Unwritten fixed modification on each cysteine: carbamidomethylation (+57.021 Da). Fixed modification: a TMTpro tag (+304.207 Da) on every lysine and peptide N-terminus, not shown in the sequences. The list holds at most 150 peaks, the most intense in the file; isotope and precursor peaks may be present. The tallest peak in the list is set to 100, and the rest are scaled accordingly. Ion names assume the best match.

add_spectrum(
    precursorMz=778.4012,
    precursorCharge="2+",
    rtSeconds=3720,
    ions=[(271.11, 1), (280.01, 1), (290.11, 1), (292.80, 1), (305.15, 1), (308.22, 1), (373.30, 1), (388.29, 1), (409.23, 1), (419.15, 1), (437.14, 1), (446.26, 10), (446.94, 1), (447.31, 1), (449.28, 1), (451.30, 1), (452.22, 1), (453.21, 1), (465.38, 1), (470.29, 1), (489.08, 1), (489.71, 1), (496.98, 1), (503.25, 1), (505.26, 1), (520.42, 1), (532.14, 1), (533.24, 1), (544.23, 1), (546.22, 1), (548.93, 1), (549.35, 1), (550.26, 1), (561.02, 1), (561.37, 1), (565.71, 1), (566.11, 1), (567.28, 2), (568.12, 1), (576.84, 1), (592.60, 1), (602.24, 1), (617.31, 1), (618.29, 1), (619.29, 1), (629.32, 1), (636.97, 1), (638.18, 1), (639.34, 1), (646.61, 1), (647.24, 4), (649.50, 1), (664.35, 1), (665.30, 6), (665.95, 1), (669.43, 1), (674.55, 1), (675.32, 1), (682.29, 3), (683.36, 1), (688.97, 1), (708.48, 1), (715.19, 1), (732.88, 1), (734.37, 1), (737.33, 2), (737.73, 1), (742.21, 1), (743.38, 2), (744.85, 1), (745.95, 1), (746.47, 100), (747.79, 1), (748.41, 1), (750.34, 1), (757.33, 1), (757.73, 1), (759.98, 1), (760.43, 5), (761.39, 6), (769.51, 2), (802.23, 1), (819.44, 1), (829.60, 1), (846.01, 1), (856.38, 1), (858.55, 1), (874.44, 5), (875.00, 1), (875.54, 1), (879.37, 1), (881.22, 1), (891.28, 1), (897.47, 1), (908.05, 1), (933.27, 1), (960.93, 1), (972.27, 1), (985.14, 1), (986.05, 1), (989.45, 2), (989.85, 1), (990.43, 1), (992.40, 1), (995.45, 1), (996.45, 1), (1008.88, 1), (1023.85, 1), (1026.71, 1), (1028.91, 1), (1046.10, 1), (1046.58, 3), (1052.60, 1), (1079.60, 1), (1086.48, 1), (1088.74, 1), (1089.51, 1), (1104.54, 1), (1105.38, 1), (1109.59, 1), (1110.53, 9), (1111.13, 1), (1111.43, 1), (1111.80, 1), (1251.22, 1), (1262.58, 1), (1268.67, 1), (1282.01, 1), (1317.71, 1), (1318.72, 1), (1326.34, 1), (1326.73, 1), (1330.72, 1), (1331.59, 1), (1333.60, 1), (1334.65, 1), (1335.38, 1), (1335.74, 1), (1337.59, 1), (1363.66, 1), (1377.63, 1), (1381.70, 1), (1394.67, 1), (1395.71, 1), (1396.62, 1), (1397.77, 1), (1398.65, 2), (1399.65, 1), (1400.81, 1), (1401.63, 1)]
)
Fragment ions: y4 446.26; y7 761.39; y8 874.44; y9 989.45; b3 682.29; b7 1110.53; y7-H2O 743.38; b3-NH3 665.30; parent-H2O++ 769.51; b3 isotope 683.36
Proposed peptide: M[Oxidation]DDLSLDGTIR (confidence 90%)
Modified residues: oxidation on M1; Calculated monoisotopic mass: 1554.7884 Da; Precursor error: -0.4 ppm; Intensity explained: 21%; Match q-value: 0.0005; Protein: Phosphodiester glycosidase domain-containing protein (KY5_0768, A0A291Q2S0); Measured neutral mass: 1554.788 Da; Order not shown by the fragments: M1-D2, S5-D7, G8-R11

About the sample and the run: Sampled organism(s): Streptomyces formicae. Sample conditions: material: whole-cell biomass; medium: SFM agar; time: 5 days growth. Digestion enzyme: trypsin. Spectra from Orbitrap Eclipse, fragmentation method CID. MS2 resolution: low (0.5 m/z tolerance).